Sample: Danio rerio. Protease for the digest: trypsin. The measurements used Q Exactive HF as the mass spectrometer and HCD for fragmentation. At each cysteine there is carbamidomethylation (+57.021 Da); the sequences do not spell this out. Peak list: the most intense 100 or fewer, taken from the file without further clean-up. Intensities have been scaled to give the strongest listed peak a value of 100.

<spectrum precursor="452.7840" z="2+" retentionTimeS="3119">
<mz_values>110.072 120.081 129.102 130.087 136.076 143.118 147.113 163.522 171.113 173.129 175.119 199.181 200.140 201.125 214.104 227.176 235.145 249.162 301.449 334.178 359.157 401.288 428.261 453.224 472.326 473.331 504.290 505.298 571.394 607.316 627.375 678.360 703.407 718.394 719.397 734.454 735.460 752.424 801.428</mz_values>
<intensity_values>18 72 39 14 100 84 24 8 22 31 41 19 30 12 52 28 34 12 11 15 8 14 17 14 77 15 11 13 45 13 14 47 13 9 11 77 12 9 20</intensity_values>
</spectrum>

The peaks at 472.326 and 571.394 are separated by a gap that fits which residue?
Gap 99.068: valine (V), residue mass 99.068.

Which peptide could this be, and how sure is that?
GIYVALIR
Conf.: very strong

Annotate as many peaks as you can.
[(136.076, "imm Y"), (143.118, "a2"), (171.113, "b2"), (175.119, "y1"), (199.181, "internal LI-CO"), (227.176, "internal LI"), (334.178, "b3"), (401.288, "y3"), (472.326, "y4"), (473.331, "y4 isotope"), (571.394, "y5"), (734.454, "y6"), (735.460, "y6 isotope")]

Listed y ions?
y1, y3, y4, y5 and y6.

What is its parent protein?
Integrin alpha-M isoform X1 (itgam.1, A0AC58GWR6), residues 910 to 917.

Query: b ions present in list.
b2 and b3.